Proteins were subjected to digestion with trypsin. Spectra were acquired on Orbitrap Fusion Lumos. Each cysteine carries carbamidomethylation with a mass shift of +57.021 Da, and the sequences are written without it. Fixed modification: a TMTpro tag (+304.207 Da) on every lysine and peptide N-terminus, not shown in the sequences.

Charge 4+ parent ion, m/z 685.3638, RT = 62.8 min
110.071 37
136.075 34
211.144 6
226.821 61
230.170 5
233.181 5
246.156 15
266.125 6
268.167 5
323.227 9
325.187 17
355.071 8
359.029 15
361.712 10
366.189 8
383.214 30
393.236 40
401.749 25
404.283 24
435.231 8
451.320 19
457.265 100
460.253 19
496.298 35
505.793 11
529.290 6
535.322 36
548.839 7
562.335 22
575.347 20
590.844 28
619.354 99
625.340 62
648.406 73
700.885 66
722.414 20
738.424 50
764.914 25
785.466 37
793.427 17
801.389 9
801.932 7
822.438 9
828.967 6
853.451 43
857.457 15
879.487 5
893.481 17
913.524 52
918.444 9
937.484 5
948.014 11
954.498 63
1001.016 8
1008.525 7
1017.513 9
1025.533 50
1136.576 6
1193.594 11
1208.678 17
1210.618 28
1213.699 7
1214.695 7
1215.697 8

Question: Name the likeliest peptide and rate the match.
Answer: VMIHQPLGGYQGQATDIEIHAR (prob. 99%)

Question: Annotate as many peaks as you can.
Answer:
110.071,imm. H
136.075,imm. Y
211.144,internal-PL
246.156,y2
266.125,internal-HQ
268.167,internal-PLG
325.187,internal-PLGG
366.189,y3-NH3
383.214,y3
393.236,b4²⁺
404.283,b1
457.265,b5²⁺
496.298,y4
505.793,b6²⁺
535.322,b2
562.335,b7²⁺
590.844,b8²⁺
619.354,b9²⁺
625.340,y5
648.406,b3
700.885,b10²⁺
738.424,y6
764.914,b11²⁺
785.466,b4
793.427,b12²⁺
853.451,y7
857.457,b13²⁺
913.524,b5
954.498,y8
1001.016,b16²⁺
1025.533,y9
1136.576,y10-NH3
1193.594,y11-NH3
1210.618,y11